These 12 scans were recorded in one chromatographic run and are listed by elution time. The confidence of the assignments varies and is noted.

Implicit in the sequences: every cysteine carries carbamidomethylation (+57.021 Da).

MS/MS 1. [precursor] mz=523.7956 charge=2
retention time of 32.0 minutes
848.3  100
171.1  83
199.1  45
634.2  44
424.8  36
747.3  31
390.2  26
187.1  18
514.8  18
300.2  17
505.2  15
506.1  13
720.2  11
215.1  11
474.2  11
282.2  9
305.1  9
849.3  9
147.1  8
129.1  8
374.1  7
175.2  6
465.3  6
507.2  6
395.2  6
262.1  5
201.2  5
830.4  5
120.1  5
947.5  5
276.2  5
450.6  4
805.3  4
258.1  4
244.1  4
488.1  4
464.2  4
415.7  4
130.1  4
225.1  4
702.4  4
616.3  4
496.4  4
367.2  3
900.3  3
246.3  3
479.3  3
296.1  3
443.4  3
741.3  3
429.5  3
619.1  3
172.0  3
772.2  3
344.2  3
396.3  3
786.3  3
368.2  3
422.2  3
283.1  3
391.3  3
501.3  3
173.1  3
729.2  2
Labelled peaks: 147.1 -> y1; 390.2 -> y3; 505.2 -> y4; 634.2 -> y5; 747.3 -> y6; 374.1 -> y6^2; 848.3 -> y7; 424.8 -> y7^2; 947.5 -> y8; 474.2 -> y8^2; 199.1 -> b2; 300.2 -> b3; 900.3 -> b8; 129.1 -> y1-18; 616.3 -> y5-18; 830.4 -> y7-18; 282.2 -> b3-18; 395.2 -> b4-18; 171.1 -> a2; 514.8 -> p-18^2; 391.3 -> y3 iso1; 849.3 -> y7 iso1
ID: VVTLEDSRK
Confidence: secure
Modifications: none | Calculated mass: 1045.5768 Da | Explained intensity: 71%

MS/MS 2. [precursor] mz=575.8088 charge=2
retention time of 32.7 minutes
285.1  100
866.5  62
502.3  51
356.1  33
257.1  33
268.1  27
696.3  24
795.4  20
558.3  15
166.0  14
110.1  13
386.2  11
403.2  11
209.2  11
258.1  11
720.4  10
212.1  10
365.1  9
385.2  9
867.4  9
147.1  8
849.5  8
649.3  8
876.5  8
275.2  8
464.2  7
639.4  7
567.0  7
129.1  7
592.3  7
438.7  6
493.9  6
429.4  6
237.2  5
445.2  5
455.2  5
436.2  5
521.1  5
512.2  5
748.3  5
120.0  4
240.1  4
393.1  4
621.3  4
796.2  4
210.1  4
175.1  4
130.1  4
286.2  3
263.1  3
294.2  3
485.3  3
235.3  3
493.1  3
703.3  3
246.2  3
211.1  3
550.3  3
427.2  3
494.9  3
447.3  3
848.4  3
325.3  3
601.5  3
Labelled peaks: 147.1 -> y1; 275.2 -> y2; 403.2 -> y3; 502.3 -> y4; 639.4 -> y5; 696.3 -> y6; 795.4 -> y7; 866.5 -> y8; 285.1 -> b2; 356.1 -> b3; 455.2 -> b4; 512.2 -> b5; 649.3 -> b6; 876.5 -> b8; 129.1 -> y1-18; 385.2 -> y3-18; 386.2 -> y3-17; 485.3 -> y4-17; 849.5 -> y8-17; 268.1 -> b2-17; 427.2 -> a4; 720.4 -> a7; 257.1 -> a2 or y2-18; 110.1 -> imm H; 867.4 -> y8 iso1
ID: FHAVGHVQQK
Confidence: secure
Modifications: none | Calculated mass: 1149.6043 Da | Explained intensity: 70%

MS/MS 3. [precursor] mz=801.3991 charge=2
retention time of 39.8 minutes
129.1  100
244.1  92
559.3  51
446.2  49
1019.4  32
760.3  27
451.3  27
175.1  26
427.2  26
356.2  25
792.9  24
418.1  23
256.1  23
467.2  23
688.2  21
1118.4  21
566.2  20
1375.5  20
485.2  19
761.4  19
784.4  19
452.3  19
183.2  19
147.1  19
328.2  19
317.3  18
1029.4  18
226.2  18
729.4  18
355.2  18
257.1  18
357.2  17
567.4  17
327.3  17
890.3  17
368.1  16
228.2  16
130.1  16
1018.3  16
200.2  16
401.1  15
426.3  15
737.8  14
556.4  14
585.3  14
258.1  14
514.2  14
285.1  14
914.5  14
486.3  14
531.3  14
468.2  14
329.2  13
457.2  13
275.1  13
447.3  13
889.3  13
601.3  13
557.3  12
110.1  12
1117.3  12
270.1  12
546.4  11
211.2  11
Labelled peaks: 175.1 -> y1; 451.3 -> y3; 566.2 -> y4; 760.3 -> y6; 889.3 -> y7; 559.3 -> y9^2; 228.2 -> b2; 285.1 -> b3; 356.2 -> b4; 485.2 -> b5; 270.1 -> y2-18; 211.2 -> b2-17; 467.2 -> b5-18; 1019.4 -> b10-17; 200.2 -> a2; 328.2 -> a4; 457.2 -> a5; 556.4 -> a6; 110.1 -> imm H
ID: KVGAEVEEGHDYIR
Confidence: secure
Modifications: none | Calculated mass: 1600.7845 Da | Explained intensity: 29%

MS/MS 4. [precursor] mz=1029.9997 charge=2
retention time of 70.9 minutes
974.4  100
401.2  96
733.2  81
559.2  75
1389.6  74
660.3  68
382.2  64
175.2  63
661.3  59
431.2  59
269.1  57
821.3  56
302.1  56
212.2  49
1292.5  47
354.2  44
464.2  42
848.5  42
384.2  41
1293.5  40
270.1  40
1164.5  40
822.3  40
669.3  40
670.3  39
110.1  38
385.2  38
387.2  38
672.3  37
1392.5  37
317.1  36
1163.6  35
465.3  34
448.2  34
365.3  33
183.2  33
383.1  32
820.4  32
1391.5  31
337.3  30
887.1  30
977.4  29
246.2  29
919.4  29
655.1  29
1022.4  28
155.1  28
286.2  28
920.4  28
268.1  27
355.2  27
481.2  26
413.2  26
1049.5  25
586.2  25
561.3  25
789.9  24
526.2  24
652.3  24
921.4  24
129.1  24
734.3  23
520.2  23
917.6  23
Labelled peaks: 175.2 -> y1; 246.2 -> y2; 317.1 -> y3; 464.2 -> y4; 660.3 -> y6; 820.4 -> y7; 919.4 -> y8; 669.3 -> b7; 155.1 -> b2-18; 481.2 -> b5-18; 652.3 -> b7-17
ID: ATDPNGIVENEVCPVFAAR
Confidence: probable
Modifications: only the fixed ones | Calculated mass: 2057.9840 Da | Explained intensity: 16%

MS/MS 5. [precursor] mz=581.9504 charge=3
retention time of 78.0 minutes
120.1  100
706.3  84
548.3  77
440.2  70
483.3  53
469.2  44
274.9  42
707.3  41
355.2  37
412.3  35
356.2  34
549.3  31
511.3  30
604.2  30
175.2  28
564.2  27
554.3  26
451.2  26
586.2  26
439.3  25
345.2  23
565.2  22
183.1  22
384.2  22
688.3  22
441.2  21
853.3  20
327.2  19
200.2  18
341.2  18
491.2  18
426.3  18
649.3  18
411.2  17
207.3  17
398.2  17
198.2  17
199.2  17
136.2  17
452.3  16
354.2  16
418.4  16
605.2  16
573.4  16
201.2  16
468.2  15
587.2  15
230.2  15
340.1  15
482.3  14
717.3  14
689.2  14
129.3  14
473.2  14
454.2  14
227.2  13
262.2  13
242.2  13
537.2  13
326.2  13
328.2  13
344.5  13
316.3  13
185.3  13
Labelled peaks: 175.2 -> y1; 451.2 -> y3; 548.3 -> y4; 274.9 -> y4^2; 649.3 -> y5; 706.3 -> y6; 853.3 -> y7; 491.2 -> b4; 604.2 -> b5; 717.3 -> b6; 688.3 -> y6-18; 586.2 -> b5-18; 120.1 -> imm F; 549.3 -> y4 iso1; 605.2 -> b5 iso1; 707.3 -> y6 iso1
ID: M[Oxidation]NQTLLSSFGTPFER
Confidence: secure
Modifications: oxidation on M1 | Calculated mass: 1742.8298 Da | Explained intensity: 37%

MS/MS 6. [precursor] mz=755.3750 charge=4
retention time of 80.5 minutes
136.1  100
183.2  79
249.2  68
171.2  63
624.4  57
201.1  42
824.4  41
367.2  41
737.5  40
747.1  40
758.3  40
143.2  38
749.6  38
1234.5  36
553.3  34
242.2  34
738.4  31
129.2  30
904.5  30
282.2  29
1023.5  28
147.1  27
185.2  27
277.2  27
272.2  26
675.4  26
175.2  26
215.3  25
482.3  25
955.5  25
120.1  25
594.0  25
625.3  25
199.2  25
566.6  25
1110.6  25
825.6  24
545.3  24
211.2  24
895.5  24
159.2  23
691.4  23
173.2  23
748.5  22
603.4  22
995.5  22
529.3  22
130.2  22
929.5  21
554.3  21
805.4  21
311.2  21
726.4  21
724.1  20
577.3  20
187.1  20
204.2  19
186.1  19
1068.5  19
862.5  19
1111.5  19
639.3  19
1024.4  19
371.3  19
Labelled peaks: 147.1 -> y1; 204.2 -> y2; 367.2 -> y3; 482.3 -> y4; 553.3 -> y5; 277.2 -> y5^2; 624.4 -> y6; 737.5 -> y7; 824.4 -> y8; 895.5 -> y9; 1023.5 -> y11; 1110.6 -> y12; 1068.5 -> y21^2; 171.2 -> b2; 242.2 -> b3; 371.3 -> b4; 529.3 -> b6; 758.3 -> b14^2; 129.2 -> y1-18; 187.1 -> y2-17; 639.3 -> b7-18; 143.2 -> a2; 136.1 -> imm Y; 625.3 -> y6 iso1; 825.6 -> y8 iso1; 1024.4 -> y11 iso1; 1111.5 -> y12 iso1
ID: VAAESAKPEYASYM[Oxidation]PIAISGAASLAADYGK
Confidence: secure
Modifications: oxidation on M14 | Calculated mass: 3017.4692 Da | Explained intensity: 46%

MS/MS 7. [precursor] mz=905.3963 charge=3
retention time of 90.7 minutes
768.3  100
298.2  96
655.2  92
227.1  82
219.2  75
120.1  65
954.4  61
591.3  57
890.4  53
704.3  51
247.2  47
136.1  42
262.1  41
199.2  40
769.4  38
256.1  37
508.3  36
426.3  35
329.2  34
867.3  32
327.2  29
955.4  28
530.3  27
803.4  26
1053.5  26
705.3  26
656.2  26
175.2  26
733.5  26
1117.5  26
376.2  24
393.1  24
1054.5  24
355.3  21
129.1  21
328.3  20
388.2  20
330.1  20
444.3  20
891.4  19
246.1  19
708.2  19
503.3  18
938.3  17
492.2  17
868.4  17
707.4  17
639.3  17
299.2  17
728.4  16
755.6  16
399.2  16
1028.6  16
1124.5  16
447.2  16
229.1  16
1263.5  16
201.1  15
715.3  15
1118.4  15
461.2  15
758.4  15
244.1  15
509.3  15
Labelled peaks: 175.2 -> y1; 246.1 -> y2; 393.1 -> y3; 508.3 -> y4; 655.2 -> y5; 768.3 -> y6; 867.3 -> y7; 954.4 -> y8; 1117.5 -> y9; 758.4 -> y13^2; 247.2 -> b2; 447.2 -> b4; 708.2 -> b6; 938.3 -> b8; 219.2 -> a2; 229.1 -> b2-18 or y2-17; 120.1 -> imm F; 136.1 -> imm Y; 509.3 -> y4 iso1; 656.2 -> y5 iso1; 769.4 -> y6 iso1; 868.4 -> y7 iso1; 955.4 -> y8 iso1; 1118.4 -> y9 iso1
ID: FVEAM[Oxidation]NDDFNTPEAYSVLFDM[Oxidation]AR
Confidence: secure
Modifications: oxidation on M5 and oxidation on M21 | Calculated mass: 2713.1676 Da | Explained intensity: 44%

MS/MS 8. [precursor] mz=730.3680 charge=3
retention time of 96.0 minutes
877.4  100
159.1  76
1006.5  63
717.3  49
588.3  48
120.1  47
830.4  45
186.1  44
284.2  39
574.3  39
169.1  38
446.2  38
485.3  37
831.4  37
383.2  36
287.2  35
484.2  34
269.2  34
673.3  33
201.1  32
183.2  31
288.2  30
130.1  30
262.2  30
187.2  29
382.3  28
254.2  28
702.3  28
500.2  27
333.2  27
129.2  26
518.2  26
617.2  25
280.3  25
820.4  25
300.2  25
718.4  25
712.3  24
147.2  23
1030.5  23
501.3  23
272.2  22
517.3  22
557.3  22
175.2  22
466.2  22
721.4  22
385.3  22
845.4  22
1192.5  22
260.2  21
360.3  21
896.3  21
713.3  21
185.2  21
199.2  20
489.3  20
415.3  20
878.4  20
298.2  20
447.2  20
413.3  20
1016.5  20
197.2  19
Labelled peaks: 147.2 -> y1; 262.2 -> y2; 333.2 -> y3; 446.2 -> y4; 574.3 -> y5; 673.3 -> y6; 820.4 -> y7; 877.4 -> y8; 1006.5 -> y9; 1192.5 -> y10; 186.1 -> b2; 287.2 -> b3; 896.3 -> b9; 130.1 -> y1-17; 557.3 -> y5-17; 382.3 -> b4-18; 383.2 -> b4-17; 120.1 -> imm F; 159.1 -> imm W
ID: GQTINPGEVTWEGFVQLADK
Confidence: secure
Modifications: none | Calculated mass: 2188.0800 Da | Explained intensity: 38%

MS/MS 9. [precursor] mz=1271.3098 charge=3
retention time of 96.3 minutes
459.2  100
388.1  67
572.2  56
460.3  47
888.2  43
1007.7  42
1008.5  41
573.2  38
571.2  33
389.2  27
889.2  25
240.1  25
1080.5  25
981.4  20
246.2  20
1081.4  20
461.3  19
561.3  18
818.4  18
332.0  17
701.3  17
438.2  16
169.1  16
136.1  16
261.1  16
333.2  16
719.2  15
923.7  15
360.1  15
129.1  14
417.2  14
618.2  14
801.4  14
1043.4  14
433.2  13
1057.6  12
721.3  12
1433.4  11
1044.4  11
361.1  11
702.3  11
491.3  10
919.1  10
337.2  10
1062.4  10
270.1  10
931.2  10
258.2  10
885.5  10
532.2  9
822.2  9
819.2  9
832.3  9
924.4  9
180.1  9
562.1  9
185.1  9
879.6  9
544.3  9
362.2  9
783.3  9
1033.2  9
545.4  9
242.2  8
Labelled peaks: 246.2 -> y2; 361.1 -> y3; 571.2 -> y5; 885.5 -> y8; 1043.4 -> y10; 923.7 -> y18^2; 1007.7 -> y20^2; 388.1 -> b3; 459.2 -> b4; 572.2 -> b5; 719.2 -> b6; 129.1 -> y1-18; 701.3 -> b6-18; 360.1 -> a3; 888.2 -> y17^2 or y26^3; 136.1 -> imm Y; 1044.4 -> y10 iso1
ID: [Gln->pyro-Glu]-QYIAIM[Oxidation]PGDYQGTVYVPAAPGSLTLYGTGEKPIDVK
Confidence: probable
Modifications: cyclisation to pyroglutamate on the N-terminus and oxidation on M6 | Calculated mass: 3810.9066 Da | Explained intensity: 41%

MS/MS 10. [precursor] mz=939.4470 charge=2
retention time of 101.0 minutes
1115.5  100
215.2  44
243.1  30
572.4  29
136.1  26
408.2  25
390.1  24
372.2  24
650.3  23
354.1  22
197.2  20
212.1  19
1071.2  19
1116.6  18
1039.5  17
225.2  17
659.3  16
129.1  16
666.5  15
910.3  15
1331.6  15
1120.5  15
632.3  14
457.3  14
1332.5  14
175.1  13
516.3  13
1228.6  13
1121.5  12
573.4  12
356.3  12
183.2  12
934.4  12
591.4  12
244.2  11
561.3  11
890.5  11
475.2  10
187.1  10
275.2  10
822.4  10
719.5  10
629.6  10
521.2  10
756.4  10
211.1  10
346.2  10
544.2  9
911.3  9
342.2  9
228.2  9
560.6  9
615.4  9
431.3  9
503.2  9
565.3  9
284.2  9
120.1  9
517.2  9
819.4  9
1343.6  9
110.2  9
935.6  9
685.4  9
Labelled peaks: 457.3 -> y3; 685.4 -> y5; 756.4 -> y6; 1115.5 -> y9; 1228.6 -> y10; 1343.6 -> y11; 243.1 -> b2; 372.2 -> b3; 650.3 -> b5; 129.1 -> y1-18; 225.2 -> b2-18; 354.1 -> b3-18; 632.3 -> b5-18; 215.2 -> a2; 120.1 -> imm F; 136.1 -> imm Y; 1116.6 -> y9 iso1
ID: EIEYDIPFDAIDYFK
Confidence: secure
Modifications: none | Calculated mass: 1876.8771 Da | Explained intensity: 40%

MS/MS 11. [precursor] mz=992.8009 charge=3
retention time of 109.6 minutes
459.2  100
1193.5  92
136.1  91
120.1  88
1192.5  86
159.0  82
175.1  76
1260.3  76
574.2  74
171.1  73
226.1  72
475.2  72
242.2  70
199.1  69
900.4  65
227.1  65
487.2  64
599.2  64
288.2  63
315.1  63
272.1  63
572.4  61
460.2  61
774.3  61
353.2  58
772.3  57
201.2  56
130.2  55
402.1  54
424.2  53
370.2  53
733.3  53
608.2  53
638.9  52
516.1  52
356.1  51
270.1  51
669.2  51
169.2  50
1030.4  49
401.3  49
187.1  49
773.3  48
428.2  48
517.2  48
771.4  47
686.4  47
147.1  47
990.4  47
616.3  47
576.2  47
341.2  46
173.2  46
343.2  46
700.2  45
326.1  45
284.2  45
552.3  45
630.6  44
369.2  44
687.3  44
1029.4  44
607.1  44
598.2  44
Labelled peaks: 147.1 -> y1; 475.2 -> y5; 574.2 -> y6; 159.0 -> b2; 315.1 -> b4; 616.3 -> b7; 700.2 -> b14^2; 242.2 -> y2-18; 120.1 -> imm F; 136.1 -> imm Y
ID: ASVGVMAEGEYTFGTAEPEEM[Oxidation]TVVSGALK
Confidence: favoured
Competing matches: ASVGVM[Oxidation]AEGEYTFGTAEPEEMTVVSGALK - outside chance

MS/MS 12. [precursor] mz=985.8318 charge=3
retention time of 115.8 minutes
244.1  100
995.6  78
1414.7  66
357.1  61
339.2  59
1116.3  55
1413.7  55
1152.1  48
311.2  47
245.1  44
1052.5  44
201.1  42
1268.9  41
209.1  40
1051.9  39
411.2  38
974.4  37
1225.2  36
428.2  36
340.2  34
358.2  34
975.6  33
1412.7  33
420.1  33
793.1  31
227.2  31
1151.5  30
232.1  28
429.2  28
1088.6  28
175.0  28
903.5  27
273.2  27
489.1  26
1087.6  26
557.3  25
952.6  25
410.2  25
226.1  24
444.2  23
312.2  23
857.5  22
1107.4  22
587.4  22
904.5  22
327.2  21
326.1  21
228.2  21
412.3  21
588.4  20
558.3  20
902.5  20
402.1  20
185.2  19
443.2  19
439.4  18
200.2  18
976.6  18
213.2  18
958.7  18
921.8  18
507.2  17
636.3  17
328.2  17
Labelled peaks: 175.0 -> y1; 443.2 -> y8^2; 793.1 -> y14^2; 857.5 -> y15^2; 995.6 -> y17^2; 1052.5 -> y18^2; 1116.3 -> y19^2; 1151.5 -> y20^2; 1225.2 -> y21^2; 1268.9 -> y22^2; 420.1 -> b3; 507.2 -> b4; 557.3 -> b9^2; 273.2 -> b2-18; 402.1 -> b3-18; 489.1 -> b4-18; 636.3 -> b5-18; 921.8 -> y16^2 or b24-18^3
ID: [Acetyl]-M[Oxidation]TESFAQLFEESLKEIETRPGSIVR
Confidence: probable
Modifications: acetylation on the N-terminus and oxidation on M1 | Calculated mass: 2954.4695 Da | Explained intensity: 28%

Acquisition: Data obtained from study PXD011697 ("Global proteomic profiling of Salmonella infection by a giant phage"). The specimen is from Salmonella phage SPN3US. Recorded for this sample: material: cells; medium: M9CA medium with glucose. Enzyme: trypsin. The instrument used was Orbitrap Fusion Lumos. Fragment tolerance: 0.5 m/z.